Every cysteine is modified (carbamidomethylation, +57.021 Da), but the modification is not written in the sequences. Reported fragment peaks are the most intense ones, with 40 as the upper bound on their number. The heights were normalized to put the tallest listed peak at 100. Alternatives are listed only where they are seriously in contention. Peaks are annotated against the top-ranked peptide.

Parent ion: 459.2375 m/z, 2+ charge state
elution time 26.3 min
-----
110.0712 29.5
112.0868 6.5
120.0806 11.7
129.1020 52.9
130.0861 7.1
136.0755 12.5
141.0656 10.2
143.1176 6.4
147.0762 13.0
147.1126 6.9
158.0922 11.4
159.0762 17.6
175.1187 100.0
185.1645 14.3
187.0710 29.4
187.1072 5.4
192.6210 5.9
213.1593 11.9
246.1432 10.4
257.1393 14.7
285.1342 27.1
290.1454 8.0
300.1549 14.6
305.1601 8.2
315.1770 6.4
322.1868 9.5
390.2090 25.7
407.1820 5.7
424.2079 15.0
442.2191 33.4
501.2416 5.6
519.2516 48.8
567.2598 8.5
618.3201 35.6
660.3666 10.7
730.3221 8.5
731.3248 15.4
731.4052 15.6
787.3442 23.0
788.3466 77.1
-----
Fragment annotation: 175.12 (y1 +R), 390.21 (y4 +GTG), 519.25 (y5 +E), 618.32 (y6 +V), 731.41 (y7 +L), 187.07 (b2 +GE), 300.15 (b3 +L), 158.09 (y1-NH3), 315.18 (y3-H2O), 501.24 (y5-H2O), 159.08 (a2), 112.09 (immonium R-NH3)
Assignment: GELVEGTGR
Confidence: 99%
Theoretical neutral mass: 916.4614 Da
Precursor mass error: -1.0 ppm
Explained intensity: 41%
Protein match: Retinol-binding protein 3 (RBP3, P12661)
Specificity: one end was not made by the enzyme
Residues the ladder does not order: G1-E2, G6-G8

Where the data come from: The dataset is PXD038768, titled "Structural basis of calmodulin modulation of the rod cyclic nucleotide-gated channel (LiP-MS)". Sampled organism(s): Bos taurus. Rod outer segments in LiP buffer, calmodulin titration, 5 min proteinase K or water, boiled, deoxycholate, TCEP/iodoacetamide, trypsin/Lys-C, C18 cleanup; Easy-nLC 1200 C18 120 min gradient, Orbitrap Exploris 480, 41-window DIA; pooled DDA for library. Sample details: material: rod outer segment membranes. The protein sample was treated with trypsin for digestion. The instrument was Orbitrap Exploris 480, and the fragmentation method was HCD.